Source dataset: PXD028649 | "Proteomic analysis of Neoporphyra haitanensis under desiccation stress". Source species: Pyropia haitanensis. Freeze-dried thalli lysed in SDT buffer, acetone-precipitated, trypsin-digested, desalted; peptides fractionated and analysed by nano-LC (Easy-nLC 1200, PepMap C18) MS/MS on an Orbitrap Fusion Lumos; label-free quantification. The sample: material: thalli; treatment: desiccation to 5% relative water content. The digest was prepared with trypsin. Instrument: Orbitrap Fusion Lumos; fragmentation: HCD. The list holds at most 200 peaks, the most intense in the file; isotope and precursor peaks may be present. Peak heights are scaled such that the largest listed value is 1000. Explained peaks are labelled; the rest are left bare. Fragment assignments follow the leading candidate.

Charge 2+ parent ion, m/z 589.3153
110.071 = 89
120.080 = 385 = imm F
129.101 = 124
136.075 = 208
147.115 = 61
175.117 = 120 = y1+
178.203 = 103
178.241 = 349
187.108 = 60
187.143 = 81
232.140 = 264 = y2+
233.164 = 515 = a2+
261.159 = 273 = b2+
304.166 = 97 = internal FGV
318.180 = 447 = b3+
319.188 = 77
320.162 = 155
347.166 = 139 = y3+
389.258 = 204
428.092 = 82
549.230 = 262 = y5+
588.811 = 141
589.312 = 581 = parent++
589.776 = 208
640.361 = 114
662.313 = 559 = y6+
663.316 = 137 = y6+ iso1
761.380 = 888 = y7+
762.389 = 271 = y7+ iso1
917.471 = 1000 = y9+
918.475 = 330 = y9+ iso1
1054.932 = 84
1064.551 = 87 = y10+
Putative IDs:
#1 LFGVVISDDGR [very high, 99%]
Formula: C52H84N14O17
Precursor mass error: +1.8 ppm
Matched intensity: 75%
Bonds covered: 9 of 10
From protein: Uncharacterized protein (I4F81_002158, A0ACC3BNJ2)
Position in protein: 248-258